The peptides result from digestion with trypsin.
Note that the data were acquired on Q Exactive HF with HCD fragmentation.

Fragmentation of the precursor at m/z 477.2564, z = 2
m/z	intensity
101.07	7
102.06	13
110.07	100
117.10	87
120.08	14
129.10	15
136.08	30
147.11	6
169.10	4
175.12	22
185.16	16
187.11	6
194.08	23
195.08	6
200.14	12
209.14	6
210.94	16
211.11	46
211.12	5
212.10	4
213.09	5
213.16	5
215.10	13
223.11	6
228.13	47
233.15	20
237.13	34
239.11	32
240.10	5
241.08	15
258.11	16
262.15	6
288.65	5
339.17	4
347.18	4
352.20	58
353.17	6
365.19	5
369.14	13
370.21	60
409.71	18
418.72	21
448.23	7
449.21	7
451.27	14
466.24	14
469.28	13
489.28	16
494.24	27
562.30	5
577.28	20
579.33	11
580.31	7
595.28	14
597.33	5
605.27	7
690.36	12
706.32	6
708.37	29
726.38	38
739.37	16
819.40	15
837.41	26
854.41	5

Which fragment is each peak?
[(233.15, "y2 +TL"), (370.21, "y3 +H"), (469.28, "y4 +V"), (597.33, "y5 +Q"), (726.38, "y6 +E"), (228.13, "b2 +VQ"), (352.20, "y3-18"), (451.27, "y4-18"), (579.33, "y5-18"), (580.31, "y5-17"), (708.37, "y6-18"), (837.41, "y7-17"), (418.72, "y7-18^2+"), (211.11, "b2-17"), (339.17, "b3-18"), (200.14, "a2"), (209.14, "int. VH-28"), (211.12, "int. HT-28"), (237.13, "int. VH"), (239.11, "int. HT"), (240.10, "int. QE-18"), (258.11, "int. QE"), (365.19, "int. QVH"), (466.24, "int. QVHT"), (494.24, "int. EQVH"), (101.07, "Imm-Q"), (102.06, "Imm-E"), (110.07, "Imm-H")]

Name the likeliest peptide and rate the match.
#1 VQEQVHTL (prob. 99%)

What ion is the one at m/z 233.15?
m/z 233.15: y2, the last 2 residues (TL), charge 1+.

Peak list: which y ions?
y2, y3, y4, y5 and y6.